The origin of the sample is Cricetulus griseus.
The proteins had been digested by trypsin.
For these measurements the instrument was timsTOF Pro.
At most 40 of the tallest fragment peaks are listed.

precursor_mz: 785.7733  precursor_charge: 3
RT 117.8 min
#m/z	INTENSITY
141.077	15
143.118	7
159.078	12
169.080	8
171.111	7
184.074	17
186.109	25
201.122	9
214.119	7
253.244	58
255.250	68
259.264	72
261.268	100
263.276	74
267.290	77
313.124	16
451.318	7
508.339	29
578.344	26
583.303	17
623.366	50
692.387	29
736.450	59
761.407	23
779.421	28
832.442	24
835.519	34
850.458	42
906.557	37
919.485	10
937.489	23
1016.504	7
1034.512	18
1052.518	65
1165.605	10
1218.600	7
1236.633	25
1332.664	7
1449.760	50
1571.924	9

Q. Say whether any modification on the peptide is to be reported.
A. Yes. What should be reported: a TMTpro tag on the N-terminus and a TMTpro tag on K18.

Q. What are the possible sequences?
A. (tmtpro)-SSVNSASDLANVAVIDGK(tmtpro)
How sure: 99%

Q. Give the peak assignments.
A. 143.118 internal-VA-CO, 159.078 internal-SA, 171.111 internal-VA, 214.119 internal-VN, 451.318 y1, 508.339 y2, 578.344 b3, 623.366 y3, 692.387 b4, 736.450 y4, 761.407 b5-H2O, 779.421 b5, 832.442 b6-H2O, 835.519 y5, 850.458 b6, 906.557 y6, 919.485 b7-H2O, 937.489 b7, 1034.512 b8-H2O, 1052.518 b8, 1165.605 b9, 1236.633 b10, 1332.664 b11-H2O, 1449.760 b12

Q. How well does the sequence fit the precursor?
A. The calculated m/z comes out at 785.7719, for an error of +1.8 ppm.

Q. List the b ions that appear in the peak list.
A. b3, b4, b5, b6, b7, b8, b9, b10 and b12.